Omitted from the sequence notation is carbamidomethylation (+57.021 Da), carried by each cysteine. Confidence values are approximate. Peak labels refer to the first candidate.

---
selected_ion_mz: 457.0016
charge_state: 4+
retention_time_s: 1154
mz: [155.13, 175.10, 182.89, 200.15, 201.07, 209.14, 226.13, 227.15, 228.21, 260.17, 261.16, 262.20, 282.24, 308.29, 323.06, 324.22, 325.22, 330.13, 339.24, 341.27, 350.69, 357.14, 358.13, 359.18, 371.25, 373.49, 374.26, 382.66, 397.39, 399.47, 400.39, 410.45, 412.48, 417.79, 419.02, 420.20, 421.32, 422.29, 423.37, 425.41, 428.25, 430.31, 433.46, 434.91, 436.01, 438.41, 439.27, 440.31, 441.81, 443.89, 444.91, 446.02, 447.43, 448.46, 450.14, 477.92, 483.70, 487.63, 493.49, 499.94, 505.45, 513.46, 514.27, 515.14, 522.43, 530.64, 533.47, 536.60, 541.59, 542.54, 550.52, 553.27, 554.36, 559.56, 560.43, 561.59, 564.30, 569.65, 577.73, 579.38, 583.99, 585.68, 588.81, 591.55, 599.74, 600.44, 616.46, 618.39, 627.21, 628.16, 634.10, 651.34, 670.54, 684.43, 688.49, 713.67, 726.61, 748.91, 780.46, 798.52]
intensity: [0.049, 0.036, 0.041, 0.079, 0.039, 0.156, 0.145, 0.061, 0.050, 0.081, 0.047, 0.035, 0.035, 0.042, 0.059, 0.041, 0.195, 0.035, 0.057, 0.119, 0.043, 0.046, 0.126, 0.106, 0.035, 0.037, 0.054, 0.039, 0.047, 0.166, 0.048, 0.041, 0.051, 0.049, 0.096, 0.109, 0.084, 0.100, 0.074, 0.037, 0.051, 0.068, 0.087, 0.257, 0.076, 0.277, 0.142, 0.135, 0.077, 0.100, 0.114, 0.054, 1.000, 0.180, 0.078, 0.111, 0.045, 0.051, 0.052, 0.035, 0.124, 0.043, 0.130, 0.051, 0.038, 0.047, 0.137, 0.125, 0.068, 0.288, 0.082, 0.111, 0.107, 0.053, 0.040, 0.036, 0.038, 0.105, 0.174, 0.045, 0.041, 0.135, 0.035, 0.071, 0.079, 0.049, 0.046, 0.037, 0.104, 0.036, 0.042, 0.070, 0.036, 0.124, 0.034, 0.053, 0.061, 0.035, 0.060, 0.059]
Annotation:
| m/z | ion |
|---|---|
| 175.10 | y1 +R |
| 514.27 | y4 +DHS |
| 627.21 | y5 +L |
| 420.20 | y7++ +IV |
| 505.45 | y9++ +GL |
| 569.65 | y10++ +K |
| 684.43 | y12++ +TE |
| 550.52 | b10++ |
| 515.14 | y4 isotope |
| 628.16 | y5 isotope |
Putative peptide: AEKETEKGLIVLDHSR
How sure: high
Modified residues: none
Monoisotopic mass: 1823.9741 Da
Explained intensity: 10%
Backbone bonds with an ion: 8 of 15
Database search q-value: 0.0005
Order not shown by the fragments: A1-E4, T5-E6, G8-L9, D13-S15

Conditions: The sample analysed here came from Bacillus subtilis subsp. subtilis str. 168. Experimental condition: strain: 168 trp+; material: cells (intracellular proteins); extract: Arg-C digest; method: LTQ Orbitrap Elite, CID. Fragmentation by CID. Fragment m/z values are accurate only to about 0.5.